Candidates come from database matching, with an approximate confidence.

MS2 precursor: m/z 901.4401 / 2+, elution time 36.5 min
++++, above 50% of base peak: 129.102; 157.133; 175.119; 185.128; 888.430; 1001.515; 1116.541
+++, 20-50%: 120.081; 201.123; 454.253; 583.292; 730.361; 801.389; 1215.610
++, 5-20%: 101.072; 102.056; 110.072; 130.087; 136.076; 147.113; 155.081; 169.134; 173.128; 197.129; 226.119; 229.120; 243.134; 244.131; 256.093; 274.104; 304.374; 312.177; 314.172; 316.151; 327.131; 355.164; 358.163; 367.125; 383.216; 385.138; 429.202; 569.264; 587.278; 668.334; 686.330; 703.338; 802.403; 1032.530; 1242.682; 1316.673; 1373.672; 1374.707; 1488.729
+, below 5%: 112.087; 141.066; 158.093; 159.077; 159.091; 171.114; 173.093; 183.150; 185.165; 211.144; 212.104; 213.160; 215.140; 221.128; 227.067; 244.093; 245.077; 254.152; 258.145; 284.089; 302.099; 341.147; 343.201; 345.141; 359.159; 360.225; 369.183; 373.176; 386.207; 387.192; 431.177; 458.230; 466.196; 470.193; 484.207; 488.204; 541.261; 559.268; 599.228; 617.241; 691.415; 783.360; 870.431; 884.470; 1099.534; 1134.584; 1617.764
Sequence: ALEDGTVDISAFEAAHR
Match confidence: almost certain, 99%
Modifications: none
Molecular formula: C77H120N22O28
Source protein: Aspartate/glutamate/uridylate kinase domain-containing protein (PCOR1329_LOCUS81151, A0ABN9XZ68)
Residues: 126-142
Order taken from the database: A1-L2
Annotated peaks:
  102.056 immonium E
  110.072 immonium H
  112.087 immonium R-17
  120.081 immonium F
  141.066 int GT-18
  157.133 a2
  158.093 y1-17
  159.077 int GT
  173.128 int TV-28
  175.119 y1
  185.128 b2
  201.123 int TV
  215.140 int LE-28
  227.067 int ED-18
  229.120 int DI
  243.134 int LE
  245.077 int ED
  256.093 int DGT-18
  258.145 int GTV
  274.104 int DGT
  284.089 int EDG-18
  302.099 int EDG
  312.177 y2
  314.172 b3
  316.151 int TVD
  358.163 int LED
  383.216 y3
  429.202 b4
  454.253 y4
  559.268 a6
  569.264 b6-18
  583.292 y5
  587.278 b6
  668.334 b7-18
  686.330 b7
  730.361 y6
  783.360 b8-18
  801.389 y7
  870.431 y8-18
  888.430 y8
  1001.515 y9
  1099.534 y10-17
  1116.541 y10
  1215.610 y11
  1316.673 y12
  1373.672 y13
  1488.729 y14
  1617.764 y15

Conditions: organism=Prorocentrum donghaiense. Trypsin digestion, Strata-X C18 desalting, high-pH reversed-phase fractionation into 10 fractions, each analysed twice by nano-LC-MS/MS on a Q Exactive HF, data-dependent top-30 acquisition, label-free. Proteolysis was carried out with trypsin. Which instrument and fragmentation? Q Exactive HF and HCD.